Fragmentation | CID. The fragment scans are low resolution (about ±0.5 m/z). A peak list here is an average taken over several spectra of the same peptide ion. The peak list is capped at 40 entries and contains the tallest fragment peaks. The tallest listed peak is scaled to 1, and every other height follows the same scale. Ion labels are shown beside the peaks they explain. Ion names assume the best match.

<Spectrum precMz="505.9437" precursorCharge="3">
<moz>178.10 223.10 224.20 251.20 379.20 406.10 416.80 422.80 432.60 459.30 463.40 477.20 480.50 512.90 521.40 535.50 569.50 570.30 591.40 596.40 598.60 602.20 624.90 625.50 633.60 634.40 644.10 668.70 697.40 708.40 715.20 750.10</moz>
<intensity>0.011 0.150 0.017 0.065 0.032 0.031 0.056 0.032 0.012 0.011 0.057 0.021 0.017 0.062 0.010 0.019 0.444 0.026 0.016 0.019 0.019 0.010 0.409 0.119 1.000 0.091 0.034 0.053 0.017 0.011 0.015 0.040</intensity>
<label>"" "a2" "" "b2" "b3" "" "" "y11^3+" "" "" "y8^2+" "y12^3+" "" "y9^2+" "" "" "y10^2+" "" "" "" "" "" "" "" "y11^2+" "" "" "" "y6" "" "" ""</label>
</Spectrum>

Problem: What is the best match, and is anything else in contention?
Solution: SYQIVDITHAIQK, 0.99